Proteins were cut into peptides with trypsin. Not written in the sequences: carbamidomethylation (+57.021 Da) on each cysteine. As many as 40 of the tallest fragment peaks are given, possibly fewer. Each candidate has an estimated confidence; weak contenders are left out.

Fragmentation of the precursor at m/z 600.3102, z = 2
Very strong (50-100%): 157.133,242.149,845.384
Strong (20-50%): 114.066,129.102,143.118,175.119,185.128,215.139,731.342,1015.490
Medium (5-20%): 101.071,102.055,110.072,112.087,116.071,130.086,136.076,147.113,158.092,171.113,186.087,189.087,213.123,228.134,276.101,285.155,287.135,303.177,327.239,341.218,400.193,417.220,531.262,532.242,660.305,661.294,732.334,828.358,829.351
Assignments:
ion	m/z
y1	175.119
y2	303.177
y3	417.220
y4	531.262
y5	660.305
y6	731.342
y7	845.384
y9	1015.490
b2	185.128
b3	242.149
y1-NH3	158.092
y3-NH3	400.193
y7-NH3	828.358
a2	157.133
int IG-CO	143.118
int IG	171.113
int NA	186.087
int IN	228.134
int GIN	285.155
imm. Q	101.071
imm. E	102.055
imm. R-NH3	112.087
Proposed peptides:
1. AIGINAENNQR (prob. 99%)
Mods: none
Precursor mass error: +0.3 ppm
Explained intensity: 73%
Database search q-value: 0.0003
Observed mass: 1198.606 Da
Order not fixed by the main ion series: A1-I2